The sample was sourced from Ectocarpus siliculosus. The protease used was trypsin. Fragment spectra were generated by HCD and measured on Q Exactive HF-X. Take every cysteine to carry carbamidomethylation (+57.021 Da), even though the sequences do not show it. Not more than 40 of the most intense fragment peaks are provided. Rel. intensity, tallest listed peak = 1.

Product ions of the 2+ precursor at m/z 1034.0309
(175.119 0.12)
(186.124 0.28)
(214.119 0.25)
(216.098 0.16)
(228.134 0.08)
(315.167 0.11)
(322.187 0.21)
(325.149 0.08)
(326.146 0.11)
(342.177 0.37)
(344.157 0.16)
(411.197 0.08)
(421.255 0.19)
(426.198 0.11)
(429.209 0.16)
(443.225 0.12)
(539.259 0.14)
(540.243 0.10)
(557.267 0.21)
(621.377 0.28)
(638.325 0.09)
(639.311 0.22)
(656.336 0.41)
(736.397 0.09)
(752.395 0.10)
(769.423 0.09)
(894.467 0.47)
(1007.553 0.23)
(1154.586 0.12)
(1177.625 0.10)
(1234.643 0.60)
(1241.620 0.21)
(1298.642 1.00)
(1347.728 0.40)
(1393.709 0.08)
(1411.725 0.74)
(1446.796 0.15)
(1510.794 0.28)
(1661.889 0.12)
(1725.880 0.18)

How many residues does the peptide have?
19 residues long.

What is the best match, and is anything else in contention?
NVQSQVIGSM[+15.9949]IGTDSIVFR
ID confidence: 0.99
Close rivals: none

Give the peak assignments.
  175.119 y1
  322.187 y2
  421.255 y3
  621.377 y5
  736.397 y6
  894.467 y8
  1007.553 y9
  1154.586 y10
  1241.620 y11
  1298.642 y12
  1411.725 y13
  1510.794 y14
  1725.880 y16
  214.119 b2
  342.177 b3
  429.209 b4
  557.267 b5
  656.336 b6
  769.423 b7
  1177.625 y11-CH4SO
  1234.643 y12-CH4SO
  1347.728 y13-CH4SO
  1393.709 y13-H2O
  1446.796 y14-CH4SO
  1661.889 y16-CH4SO
  325.149 b3-NH3
  411.197 b4-H2O
  539.259 b5-H2O
  540.243 b5-NH3
  638.325 b6-H2O
  639.311 b6-NH3
  752.395 b7-NH3
  186.124 a2
  216.098 int QS
  228.134 int VQ
  315.167 int VQS
  326.146 int QSQ-H2O
  344.157 int QSQ
  443.225 int VQSQ

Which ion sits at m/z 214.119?
m/z 214.119: b2, the first 2 residues (NV), charge 1+.

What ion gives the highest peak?
The peak at m/z 1298.642 is assigned to y12, which represents the last 12 residues (GSMIGTDSIVFR), charge 1+.

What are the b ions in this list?
b2, b3, b4, b5, b6 and b7.